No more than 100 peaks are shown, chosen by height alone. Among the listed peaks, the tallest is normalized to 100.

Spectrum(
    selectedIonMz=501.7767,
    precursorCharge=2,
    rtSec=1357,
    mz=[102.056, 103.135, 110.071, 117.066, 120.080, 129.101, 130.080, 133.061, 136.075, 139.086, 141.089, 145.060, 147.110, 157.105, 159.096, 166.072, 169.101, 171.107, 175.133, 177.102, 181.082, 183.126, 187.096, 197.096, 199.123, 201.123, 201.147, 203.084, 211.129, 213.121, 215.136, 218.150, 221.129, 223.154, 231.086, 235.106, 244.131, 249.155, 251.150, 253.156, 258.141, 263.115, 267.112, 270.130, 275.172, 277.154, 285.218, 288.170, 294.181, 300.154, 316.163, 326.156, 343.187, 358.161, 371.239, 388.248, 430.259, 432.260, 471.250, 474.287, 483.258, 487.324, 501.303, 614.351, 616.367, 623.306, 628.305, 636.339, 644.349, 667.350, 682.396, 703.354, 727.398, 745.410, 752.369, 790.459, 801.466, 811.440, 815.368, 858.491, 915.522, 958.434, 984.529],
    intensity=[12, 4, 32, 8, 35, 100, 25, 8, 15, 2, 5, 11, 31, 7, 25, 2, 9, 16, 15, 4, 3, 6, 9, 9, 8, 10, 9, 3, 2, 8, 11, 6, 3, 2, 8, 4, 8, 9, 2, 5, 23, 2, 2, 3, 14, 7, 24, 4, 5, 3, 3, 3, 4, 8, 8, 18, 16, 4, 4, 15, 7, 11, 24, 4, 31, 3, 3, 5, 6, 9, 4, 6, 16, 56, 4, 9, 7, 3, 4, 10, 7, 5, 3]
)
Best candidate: SGLEEVLQK (confidence 0.99)
Chemical formula: C43H75N11O16; Calculated mass: 1001.5393 Da; Precursor mass error: -0.5 ppm; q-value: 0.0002; Precursor neutral mass: 1001.539 Da; Residues the ladder does not order: none
Fragment matches:
- 102.056: imm E
- 117.066: a2+
- 129.101: y1-H2O+
- 145.060: b2+
- 147.110: y1+
- 258.141: b3+
- 275.172: y2+
- 300.154: int. GLE
- 358.161: int. EEV
- 388.248: y3+
- 487.324: y4+
- 616.367: y5+
- 727.398: y6-H2O+
- 745.410: y6+
- 858.491: y7+
- 915.522: y8+

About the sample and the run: Digestion protease: trypsin.